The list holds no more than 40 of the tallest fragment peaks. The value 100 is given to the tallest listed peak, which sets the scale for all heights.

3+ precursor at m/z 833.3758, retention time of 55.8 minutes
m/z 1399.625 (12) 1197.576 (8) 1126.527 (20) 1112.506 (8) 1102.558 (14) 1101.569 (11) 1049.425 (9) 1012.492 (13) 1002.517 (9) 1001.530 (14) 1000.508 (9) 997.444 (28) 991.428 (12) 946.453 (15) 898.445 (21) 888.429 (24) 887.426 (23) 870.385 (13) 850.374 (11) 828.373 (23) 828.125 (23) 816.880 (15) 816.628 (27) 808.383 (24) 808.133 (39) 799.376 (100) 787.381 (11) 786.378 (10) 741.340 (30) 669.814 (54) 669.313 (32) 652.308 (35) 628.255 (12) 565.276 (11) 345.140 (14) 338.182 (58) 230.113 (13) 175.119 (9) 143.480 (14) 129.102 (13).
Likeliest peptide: TQDPDAIEGTASDANNVFSNLM[+31.9898]R - good
Modified residues: dioxidation on M22; Formula: C101H160N30O42S; Bond coverage: 14 of 22; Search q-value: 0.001; Stretches of unproven order: T1-Q2, P4-A6, G9-A11, S12-D13, N20-M22
Peak annotations:
m/z 1399.625 (12) [y(12)] 1197.576 (8) [y(10)] 1126.527 (20) [y(9)] 1112.506 (8) [?] 1102.558 (14) [?] 1101.569 (11) [?] 1049.425 (9) [?] 1012.492 (13) [y(8)] 1002.517 (9) [?] 1001.530 (14) [?] 1000.508 (9) [?] 997.444 (28) [?] 991.428 (12) [?] 946.453 (15) [?] 898.445 (21) [y(7)] 888.429 (24) [?] 887.426 (23) [?] 870.385 (13) [b(8)] 850.374 (11) [?] 828.373 (23) [?] 828.125 (23) [?] 816.880 (15) [?] 816.628 (27) [?] 808.383 (24) [?] 808.133 (39) [?] 799.376 (100) [y(6)] 787.381 (11) [?] 786.378 (10) [?] 741.340 (30) [b(7)] 669.814 (54) [?] 669.313 (32) [?] 652.308 (35) [y(5)] 628.255 (12) [b(6)] 565.276 (11) [y(4)] 345.140 (14) [b(3)] 338.182 (58) [?] 230.113 (13) [b(2)] 175.119 (9) [y(1)] 143.480 (14) [?] 129.102 (13) [?].

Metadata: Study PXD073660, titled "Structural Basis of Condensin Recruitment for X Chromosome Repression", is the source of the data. The sample derives from Caenorhabditis elegans. Sample conditions: treatment: BS3 cross-linking; dose: 0.5 mM BS3; extract: in-gel trypsin digest of cross-linked bands. Enzyme used for proteolysis: trypsin. The mass spectrometer was Orbitrap Ascend.